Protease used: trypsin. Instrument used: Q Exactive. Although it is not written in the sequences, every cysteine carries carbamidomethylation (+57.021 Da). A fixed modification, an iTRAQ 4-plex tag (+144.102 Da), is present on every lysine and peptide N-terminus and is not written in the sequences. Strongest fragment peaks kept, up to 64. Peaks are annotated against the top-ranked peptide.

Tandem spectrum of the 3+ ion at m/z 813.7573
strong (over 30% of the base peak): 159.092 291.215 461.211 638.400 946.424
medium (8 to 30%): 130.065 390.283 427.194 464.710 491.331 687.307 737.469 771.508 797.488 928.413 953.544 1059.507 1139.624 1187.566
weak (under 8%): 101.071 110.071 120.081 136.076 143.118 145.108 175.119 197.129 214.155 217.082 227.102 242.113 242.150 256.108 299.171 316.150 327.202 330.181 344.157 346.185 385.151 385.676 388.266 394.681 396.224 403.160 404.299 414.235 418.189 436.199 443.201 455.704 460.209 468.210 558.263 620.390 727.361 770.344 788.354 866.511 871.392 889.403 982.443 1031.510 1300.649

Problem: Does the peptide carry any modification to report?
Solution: None to report.

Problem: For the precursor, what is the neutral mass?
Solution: Subtract 1.00728 from the m/z and multiply the result by 3: 2438.250 Da.

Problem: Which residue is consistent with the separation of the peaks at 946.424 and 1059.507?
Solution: Delta = 113.083; match: leucine or isoleucine (L/I) (residue mass 113.084).

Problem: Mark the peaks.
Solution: 291.215: y1 | 390.283: y2 | 491.331: y3 | 638.400: y4 | 737.469: y5 | 866.511: y6 | 953.544: y7 | 1139.624: y8 | 346.185: b3 | 461.211: b4 | 558.263: b5 | 687.307: b6 | 788.354: b7 | 889.403: b8 | 946.424: b9 | 1059.507: b10 | 1187.566: b11 | 1300.649: b12 | 620.390: y4-H2O | 443.201: b4-H2O | 770.344: b7-H2O | 871.392: b8-H2O | 928.413: b9-H2O | 1031.510: a10 | 214.155: int(IQ-CO) | 217.082: int(SE) | 227.102: int(PE) | 242.150: int(IQ) | 299.171: int(GIQ) | 316.150: int(SEV) | 385.151: int(WSE-H2O) | 403.160: int(WSE) | 101.071: imm(Q) | 120.081: imm(F) | 159.092: imm(W) | 145.108: cleaved tag

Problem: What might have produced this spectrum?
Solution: {"GGSDPETTGIQIWSEVFTVK": "99%"}

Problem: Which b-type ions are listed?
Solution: b3, b4, b5, b6, b7, b8, b9, b10, b11 and b12.

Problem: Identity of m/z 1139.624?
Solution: The peak at m/z 1139.624 is assigned to y8, which represents the last 8 residues (WSEVFTVK), charge 1+.